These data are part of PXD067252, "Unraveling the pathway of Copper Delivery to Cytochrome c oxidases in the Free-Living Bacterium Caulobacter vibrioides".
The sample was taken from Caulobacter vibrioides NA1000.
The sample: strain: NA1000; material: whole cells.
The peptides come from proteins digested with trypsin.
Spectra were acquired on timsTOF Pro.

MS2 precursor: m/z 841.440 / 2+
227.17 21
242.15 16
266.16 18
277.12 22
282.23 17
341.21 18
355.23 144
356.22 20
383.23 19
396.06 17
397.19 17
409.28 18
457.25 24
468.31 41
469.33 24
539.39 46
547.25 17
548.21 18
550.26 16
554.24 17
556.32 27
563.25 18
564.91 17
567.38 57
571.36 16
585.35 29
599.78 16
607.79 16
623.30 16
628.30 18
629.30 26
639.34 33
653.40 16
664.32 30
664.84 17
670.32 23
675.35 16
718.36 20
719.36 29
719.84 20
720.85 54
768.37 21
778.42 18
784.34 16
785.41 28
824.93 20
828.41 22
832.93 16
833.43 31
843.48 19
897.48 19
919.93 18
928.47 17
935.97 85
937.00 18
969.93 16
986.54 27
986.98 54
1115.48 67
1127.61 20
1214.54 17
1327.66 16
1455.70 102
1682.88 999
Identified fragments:
b2: 227.17
y2-H2O: 266.16
internal QLV: 341.21
b3: 355.23
b4: 468.31
a5: 539.39
b5: 567.38
y10++: 607.79
y5: 639.34
y11++: 664.32
y12-H2O++: 719.36
y12-NH3++: 719.84
y6: 768.37
p-NH3++: 832.93
p-NH3++ iso1: 833.43
b8-NH3: 897.48
y9: 1115.48
y10: 1214.54
y11: 1327.66
y12: 1455.70
ID: LLQLVMTDEAFHHK, 0.90
Chemical formula: C76H120N20O21S
Theoretical neutral mass: 1680.8658 Da
Intensity explained: 28%
Neutral mass: 1680.865 Da